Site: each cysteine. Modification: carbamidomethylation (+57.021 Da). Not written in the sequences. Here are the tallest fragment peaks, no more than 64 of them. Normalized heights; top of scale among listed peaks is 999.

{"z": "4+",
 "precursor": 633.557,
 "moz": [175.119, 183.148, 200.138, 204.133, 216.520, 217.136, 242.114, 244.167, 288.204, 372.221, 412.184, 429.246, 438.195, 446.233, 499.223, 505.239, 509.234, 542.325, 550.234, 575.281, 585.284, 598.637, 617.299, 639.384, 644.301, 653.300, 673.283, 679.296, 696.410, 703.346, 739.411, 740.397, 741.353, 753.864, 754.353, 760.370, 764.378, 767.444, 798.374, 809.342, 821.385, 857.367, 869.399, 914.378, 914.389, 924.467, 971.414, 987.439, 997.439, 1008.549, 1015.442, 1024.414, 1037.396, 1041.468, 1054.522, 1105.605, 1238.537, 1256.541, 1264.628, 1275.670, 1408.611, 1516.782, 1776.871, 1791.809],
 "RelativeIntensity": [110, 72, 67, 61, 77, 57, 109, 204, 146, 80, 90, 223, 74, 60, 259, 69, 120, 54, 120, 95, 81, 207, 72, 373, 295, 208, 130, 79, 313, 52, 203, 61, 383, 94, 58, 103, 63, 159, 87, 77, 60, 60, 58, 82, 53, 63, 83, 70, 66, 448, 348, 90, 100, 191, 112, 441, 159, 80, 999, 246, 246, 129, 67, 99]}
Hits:
1. GDRGETGPSGTP[+15.9949]GAP[+15.9949]GPP[+15.9949]GAAGPIGPAGK (more likely than not)
Peak labels: y2 (204.133), internal GPS (242.114), y4 (372.221), internal P[+15.9949]GAP[+15.9949]G (412.184), y5 (429.246), internal P[+15.9949]GPP[+15.9949]G (438.195), b11-18^2 (499.223), internal P[+15.9949]GAP[+15.9949]GP (509.234), y6 (542.325), y7 (639.384), b7 (673.283), y8 (696.410), y9 (767.444), b9 (857.367), b10 (914.389), b11-18 (997.439), y12 (1008.549), b11 (1015.442), y13 (1105.605), b14-18 (1238.537), b14 (1256.541), y15 (1275.670), b16-18 (1408.611), y18 (1516.782)

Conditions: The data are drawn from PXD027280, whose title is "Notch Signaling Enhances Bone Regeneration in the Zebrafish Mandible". The analysed material came from Danio rerio. The digestion used trypsin. What were the spectra measured on? Q Exactive HF. Multiply charged fragments may be listed at their singly charged m/z, since the data were charge-deconvoluted.